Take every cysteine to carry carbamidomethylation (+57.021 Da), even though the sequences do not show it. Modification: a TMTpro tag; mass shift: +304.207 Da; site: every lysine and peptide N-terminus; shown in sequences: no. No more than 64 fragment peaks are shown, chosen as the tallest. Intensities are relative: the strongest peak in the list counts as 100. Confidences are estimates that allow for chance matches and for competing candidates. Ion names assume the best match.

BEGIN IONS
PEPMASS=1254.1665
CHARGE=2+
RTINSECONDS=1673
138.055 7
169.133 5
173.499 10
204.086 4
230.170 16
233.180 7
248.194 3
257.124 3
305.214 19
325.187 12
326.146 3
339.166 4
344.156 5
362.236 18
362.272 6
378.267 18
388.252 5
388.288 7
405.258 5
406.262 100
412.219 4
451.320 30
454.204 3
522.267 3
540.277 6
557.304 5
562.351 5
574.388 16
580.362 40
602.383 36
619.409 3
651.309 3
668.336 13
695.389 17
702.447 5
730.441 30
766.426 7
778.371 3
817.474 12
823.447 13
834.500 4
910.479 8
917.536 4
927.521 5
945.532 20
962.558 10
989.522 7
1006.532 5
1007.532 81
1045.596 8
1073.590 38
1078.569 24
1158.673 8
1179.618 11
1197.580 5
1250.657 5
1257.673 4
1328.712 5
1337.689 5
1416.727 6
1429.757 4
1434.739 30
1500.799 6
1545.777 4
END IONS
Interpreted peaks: 451.320 y1 +K | 580.362 y2 +E | 695.389 y3 +D | 766.426 y4 +A | 823.447 y5 +G | 910.479 y6 +S | 1007.532 y7 +P | 1078.569 y8 +A | 1179.618 y9 +T | 1250.657 y10 +A | 1337.689 y11 +S | 1434.739 y12 +P | 406.262 b1 +T | 602.383 b3 +PV | 730.441 b4 +Q | 817.474 b5 +S | 945.532 b6 +Q | 1073.590 b7 +Q | 1257.673 b9 +PS | 1328.712 b10 +A | 1429.757 b11 +T | 1500.799 b12 +A | 562.351 y2-H2O | 989.522 y7-H2O | 1416.727 y12-H2O | 1545.777 y13-NH3 | 927.521 b6-H2O | 378.267 a1 | 574.388 a3 | 702.447 a4 | 917.536 a6 | 1045.596 a7 | 257.124 int(QQ) | 325.187 int(PVQ) | 326.146 int(QSQ-H2O) | 344.156 int(QSQ) | 412.219 int(PVQS) | 540.277 int(PVQSQ) | 668.336 int(PVQSQQ) | 305.214 intact tag
Assignment: TPVQSQQPSATAPSGADEK
How sure: very high
Other contenders: -
PTMs: only the fixed ones
Formula: C94[13C]14H177N25[15N]4O38
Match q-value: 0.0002
From protein: 26S proteasome non-ATPase regulatory subunit 2 (Psmd2, Q4FZT9)
Organism: Rattus norvegicus
Observed mass: 2506.318 Da
Order not fixed by the main ion series: P2-V3

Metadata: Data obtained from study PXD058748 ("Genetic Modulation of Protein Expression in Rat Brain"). The sample is from Rattus norvegicus. Conditions of this sample: material: whole brain. The protein sample was treated with trypsin for digestion. The measurements used Orbitrap Fusion as the mass spectrometer and HCD for fragmentation.